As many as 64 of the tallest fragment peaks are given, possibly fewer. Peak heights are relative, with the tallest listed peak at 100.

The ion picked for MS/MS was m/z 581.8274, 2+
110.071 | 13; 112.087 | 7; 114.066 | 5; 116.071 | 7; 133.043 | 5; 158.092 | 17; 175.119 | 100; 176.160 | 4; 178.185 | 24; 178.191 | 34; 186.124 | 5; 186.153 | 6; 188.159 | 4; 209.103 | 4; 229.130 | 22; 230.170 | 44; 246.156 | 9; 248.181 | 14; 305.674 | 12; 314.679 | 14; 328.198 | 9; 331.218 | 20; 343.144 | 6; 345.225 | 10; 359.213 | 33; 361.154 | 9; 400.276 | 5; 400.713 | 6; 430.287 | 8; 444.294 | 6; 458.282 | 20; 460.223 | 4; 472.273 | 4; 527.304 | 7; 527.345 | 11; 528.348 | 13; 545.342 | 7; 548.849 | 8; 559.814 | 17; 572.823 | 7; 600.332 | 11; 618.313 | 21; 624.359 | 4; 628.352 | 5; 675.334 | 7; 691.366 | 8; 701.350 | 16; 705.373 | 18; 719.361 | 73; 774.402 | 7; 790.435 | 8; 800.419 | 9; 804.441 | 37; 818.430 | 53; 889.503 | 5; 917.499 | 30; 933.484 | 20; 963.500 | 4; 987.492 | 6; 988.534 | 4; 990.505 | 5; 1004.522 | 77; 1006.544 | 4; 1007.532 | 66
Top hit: (+229.16)-EVC(+57.02)TVVAR
Estimated probability: 99%
Mods: a TMT 6/10/11-plex tag on the N-terminus and carbamidomethylation on C3 | Calculated mass: 1161.6379 Da | Precursor mass error: +2.0 ppm | Share of listed intensity explained: 59% | Organism: Homo sapiens | Neutral mass: 1161.640 Da | Order not fixed by the main ion series: none
Peak annotations: y1 = 175.119; b4 = 719.361; b5 = 818.430; cleaved tag = 230.170; y7 = 804.441; b1 = 359.213; b6 = 917.499; y2-NH3 = 229.130; b3 = 618.313; b2 = 458.282; a1 = 331.218; y6 = 705.373; y1-NH3 = 158.092; b4-H2O = 701.350; y3 = 345.225; int(VC(+57.02)T) = 361.154; y2 = 246.156; b5-H2O = 800.419; y3-NH3 = 328.198; a5 = 790.435; a2 = 430.287; a4 = 691.366; prec-H2O 2+ = 572.823; y5 = 545.342; R-NH3 immonium = 112.087; int(VC(+57.02)T-H2O) = 343.144; y4 = 444.294; a6 = 889.503; C(cam) immonium = 133.043; int(VC(+57.02)TV) = 460.223; b7 = 988.534

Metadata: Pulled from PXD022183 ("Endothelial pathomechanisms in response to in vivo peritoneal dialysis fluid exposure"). The material is from Homo sapiens. Micro-dissected arteriolar rings lysed in urea/thiourea/CHAPS buffer, FASP tryptic digestion, TMT 10-plex labelling, pooled, high-pH reverse-phase offline fractionation, low-pH nano-LC-MS/MS with data-dependent top-15 HCD on Orbitrap. Proteins were subjected to digestion with trypsin. Instrument: Q Exactive, HCD.